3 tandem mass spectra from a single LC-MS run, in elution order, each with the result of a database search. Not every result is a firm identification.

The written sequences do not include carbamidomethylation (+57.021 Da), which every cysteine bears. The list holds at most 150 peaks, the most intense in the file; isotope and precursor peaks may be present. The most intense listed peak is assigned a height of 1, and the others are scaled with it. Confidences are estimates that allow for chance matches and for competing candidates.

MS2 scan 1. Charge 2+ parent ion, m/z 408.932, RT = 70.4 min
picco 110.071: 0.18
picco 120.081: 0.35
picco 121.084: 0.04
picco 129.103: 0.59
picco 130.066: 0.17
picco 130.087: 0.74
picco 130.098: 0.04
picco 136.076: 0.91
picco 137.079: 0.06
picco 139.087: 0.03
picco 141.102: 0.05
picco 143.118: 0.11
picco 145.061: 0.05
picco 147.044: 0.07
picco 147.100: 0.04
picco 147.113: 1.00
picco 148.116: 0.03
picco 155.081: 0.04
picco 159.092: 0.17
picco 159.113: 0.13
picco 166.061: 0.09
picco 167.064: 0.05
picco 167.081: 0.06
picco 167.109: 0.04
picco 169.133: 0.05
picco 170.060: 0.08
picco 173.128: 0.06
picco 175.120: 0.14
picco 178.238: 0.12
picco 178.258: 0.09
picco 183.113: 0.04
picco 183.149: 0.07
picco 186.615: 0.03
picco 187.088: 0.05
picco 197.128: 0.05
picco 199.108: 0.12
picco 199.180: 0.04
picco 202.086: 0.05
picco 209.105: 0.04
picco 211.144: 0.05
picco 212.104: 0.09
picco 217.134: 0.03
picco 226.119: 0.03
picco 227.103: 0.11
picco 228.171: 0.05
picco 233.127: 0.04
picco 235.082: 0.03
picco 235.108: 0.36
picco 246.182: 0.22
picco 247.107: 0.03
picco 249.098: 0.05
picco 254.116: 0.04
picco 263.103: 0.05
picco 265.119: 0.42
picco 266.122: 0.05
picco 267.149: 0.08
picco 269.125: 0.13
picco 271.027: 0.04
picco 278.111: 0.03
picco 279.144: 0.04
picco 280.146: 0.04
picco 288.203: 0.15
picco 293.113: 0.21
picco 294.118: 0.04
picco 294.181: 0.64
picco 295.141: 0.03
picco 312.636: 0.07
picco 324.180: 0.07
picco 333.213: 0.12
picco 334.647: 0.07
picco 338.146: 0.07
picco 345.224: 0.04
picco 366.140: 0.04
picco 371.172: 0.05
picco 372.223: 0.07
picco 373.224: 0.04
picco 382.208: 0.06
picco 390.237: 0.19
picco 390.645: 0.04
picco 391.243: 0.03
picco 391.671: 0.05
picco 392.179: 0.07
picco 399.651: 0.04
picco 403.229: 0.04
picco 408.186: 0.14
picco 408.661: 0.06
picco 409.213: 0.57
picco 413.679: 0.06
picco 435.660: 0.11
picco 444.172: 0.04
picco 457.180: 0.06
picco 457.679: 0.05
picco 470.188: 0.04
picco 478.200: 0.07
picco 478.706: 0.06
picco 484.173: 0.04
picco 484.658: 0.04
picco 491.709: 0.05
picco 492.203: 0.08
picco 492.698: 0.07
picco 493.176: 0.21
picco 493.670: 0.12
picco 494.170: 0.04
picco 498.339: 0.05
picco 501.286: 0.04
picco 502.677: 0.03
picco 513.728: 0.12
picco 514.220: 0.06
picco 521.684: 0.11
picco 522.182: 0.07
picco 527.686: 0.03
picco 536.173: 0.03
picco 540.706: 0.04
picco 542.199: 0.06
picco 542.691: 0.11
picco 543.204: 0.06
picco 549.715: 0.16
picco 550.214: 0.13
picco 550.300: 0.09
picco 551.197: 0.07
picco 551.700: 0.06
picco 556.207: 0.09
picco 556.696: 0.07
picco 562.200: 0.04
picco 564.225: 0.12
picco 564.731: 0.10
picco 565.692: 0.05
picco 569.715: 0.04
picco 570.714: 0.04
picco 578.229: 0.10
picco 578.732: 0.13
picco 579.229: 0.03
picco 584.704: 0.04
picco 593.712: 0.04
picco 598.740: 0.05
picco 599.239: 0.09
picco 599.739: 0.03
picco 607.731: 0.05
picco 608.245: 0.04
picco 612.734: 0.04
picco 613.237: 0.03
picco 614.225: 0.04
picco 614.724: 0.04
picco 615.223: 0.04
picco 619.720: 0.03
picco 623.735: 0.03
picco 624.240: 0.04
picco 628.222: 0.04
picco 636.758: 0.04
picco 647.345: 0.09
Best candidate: no confident match

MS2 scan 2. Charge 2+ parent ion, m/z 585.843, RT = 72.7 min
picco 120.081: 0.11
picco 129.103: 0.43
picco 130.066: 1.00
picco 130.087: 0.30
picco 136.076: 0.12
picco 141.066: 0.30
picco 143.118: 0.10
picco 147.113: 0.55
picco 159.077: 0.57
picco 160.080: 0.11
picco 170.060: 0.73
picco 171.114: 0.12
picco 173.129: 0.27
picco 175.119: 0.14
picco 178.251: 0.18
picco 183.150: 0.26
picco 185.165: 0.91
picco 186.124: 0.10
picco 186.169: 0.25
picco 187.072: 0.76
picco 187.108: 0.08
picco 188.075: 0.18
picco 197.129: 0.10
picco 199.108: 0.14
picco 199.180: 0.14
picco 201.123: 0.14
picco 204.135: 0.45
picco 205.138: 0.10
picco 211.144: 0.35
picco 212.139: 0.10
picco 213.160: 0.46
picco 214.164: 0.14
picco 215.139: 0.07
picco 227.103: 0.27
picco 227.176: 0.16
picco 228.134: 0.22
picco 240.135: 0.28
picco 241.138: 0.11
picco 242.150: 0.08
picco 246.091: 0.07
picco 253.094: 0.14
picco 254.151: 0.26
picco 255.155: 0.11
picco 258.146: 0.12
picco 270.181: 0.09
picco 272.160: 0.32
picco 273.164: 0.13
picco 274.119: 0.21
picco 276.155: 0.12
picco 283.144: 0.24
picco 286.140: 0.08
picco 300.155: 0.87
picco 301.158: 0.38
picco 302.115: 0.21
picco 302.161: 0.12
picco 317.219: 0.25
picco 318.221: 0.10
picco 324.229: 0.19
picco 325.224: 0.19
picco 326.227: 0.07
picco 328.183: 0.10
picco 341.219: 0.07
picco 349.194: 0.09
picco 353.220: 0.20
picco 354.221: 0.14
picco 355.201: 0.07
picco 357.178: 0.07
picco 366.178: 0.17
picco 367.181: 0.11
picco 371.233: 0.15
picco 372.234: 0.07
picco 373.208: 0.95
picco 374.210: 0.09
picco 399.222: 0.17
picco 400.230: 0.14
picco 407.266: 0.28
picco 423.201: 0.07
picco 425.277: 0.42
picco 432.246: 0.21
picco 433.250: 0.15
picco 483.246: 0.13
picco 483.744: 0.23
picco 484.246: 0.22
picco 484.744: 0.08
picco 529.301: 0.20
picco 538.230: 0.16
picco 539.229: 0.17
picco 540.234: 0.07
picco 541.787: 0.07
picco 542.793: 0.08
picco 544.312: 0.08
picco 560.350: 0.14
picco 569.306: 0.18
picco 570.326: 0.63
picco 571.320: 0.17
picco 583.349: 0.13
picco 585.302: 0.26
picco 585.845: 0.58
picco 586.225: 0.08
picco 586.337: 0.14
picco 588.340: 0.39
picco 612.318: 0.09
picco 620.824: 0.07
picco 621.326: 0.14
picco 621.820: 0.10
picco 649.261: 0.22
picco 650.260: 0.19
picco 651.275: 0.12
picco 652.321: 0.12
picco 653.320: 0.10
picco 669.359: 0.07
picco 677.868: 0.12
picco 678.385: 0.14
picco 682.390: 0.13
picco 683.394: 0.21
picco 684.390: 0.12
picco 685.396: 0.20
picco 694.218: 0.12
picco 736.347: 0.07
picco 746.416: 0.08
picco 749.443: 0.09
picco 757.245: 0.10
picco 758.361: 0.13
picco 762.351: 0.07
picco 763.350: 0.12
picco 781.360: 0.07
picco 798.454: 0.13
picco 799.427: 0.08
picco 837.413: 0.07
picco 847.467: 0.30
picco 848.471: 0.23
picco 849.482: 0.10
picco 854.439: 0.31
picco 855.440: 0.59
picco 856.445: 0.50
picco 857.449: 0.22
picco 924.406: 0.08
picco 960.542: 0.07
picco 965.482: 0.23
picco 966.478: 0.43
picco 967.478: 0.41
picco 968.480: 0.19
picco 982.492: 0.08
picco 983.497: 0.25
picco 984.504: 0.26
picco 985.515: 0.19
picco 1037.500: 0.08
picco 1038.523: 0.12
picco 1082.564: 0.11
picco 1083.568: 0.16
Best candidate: no reliable match
Seems to contain ions of: GEIVLGTVQGDLHDIGK, 3+, precursor 584.32. Ions: y1 147.113, b2 187.072, y2 204.135, b3 300.155, y3 317.219, b4 399.222, y4 432.246, y5 569.306, y6 682.390, y8 854.439, y9 982.492

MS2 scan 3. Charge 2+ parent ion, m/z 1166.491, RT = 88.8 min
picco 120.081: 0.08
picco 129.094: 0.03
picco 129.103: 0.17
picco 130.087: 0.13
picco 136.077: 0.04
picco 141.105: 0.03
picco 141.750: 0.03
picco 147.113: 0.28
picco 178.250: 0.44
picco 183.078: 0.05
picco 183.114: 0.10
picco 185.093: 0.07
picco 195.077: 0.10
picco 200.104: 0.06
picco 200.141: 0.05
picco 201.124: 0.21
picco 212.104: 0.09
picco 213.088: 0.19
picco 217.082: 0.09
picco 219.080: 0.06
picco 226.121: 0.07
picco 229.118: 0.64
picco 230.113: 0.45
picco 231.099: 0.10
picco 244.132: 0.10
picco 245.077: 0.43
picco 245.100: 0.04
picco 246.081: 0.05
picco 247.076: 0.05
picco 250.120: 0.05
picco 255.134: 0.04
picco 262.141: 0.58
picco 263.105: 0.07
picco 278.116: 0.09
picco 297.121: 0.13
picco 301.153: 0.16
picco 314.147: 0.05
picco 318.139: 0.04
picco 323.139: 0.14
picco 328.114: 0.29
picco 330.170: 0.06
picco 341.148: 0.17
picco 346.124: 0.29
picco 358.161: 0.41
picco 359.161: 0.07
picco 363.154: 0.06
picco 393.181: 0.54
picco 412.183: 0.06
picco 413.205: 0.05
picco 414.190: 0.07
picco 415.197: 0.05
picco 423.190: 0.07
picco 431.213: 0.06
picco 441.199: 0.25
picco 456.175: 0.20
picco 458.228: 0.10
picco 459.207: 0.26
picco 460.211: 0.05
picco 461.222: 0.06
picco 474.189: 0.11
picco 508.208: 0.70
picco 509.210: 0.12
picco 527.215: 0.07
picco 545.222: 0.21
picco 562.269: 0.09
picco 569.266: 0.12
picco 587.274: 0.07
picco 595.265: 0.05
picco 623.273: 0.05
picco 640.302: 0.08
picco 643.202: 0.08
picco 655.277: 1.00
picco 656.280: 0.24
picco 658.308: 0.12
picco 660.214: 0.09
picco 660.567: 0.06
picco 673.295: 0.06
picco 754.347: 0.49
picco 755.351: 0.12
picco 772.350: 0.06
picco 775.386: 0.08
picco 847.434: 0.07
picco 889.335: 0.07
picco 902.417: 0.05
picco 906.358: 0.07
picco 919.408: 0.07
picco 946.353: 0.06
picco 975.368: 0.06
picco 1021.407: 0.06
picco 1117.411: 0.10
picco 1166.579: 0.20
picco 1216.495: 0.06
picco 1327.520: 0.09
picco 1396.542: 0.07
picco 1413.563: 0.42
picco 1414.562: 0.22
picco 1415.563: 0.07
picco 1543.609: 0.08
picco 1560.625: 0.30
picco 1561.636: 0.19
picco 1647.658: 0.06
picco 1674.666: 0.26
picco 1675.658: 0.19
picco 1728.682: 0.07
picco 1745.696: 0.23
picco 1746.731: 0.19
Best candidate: no confident match

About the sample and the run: Organism(s): Moorella thermoacetica ATCC 39073. Proteins extracted with 1% SDS and 8 M urea, sonicated, trypsin digested, C18 spin column cleanup; EASY-nano-LC 1200 coupled to Orbitrap Fusion Lumos, DDA, label-free. The sample: strain: ATCC 39073. Proteins were subjected to digestion with trypsin. Fragmentation by HCD; spectra measured on Orbitrap Fusion Lumos.